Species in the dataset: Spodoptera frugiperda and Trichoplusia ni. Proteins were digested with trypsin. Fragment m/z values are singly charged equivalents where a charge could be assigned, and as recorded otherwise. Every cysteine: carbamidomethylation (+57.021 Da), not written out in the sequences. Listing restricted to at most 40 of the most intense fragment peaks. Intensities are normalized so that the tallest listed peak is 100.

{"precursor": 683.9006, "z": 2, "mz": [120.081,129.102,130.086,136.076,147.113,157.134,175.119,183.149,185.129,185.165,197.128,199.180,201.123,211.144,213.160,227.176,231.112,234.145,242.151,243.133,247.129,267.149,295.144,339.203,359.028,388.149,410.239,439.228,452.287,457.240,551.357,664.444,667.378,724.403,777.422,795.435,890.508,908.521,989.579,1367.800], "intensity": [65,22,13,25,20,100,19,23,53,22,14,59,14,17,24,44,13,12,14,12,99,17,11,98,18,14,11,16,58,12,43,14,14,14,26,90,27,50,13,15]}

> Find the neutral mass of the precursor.
1365.787 Da, where the mass equals 2 times (m/z − 1.00728).

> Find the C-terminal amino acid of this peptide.
That is aspartate (D).

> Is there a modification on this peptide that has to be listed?
Modifications to report: none.

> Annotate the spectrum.
y2 at 247.129, b2 at 185.129, b3 at 242.151, b6 at 457.240, b8 at 667.378, b9 at 795.435, b10 at 908.521, b6-H2O at 439.228, b9-H2O at 777.422, b10-H2O at 890.508, b11-H2O at 989.579, a2 at 157.134, internal PL-CO at 183.149, internal LV-CO at 185.165, internal IL-CO at 199.180, internal PL at 211.144, internal LV at 213.160, internal IL at 227.176, internal PLQ at 339.203, internal APLQ at 410.239, internal PLQL at 452.287, internal PLQLV at 551.357, internal PLQLVI at 664.444

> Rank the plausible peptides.
ALGGSAPLQLVILD
Probability: 0.99

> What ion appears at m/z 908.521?
The peak at m/z 908.521 belongs to b10, i.e. the first 10 residues (ALGGSAPLQL), charge 1+.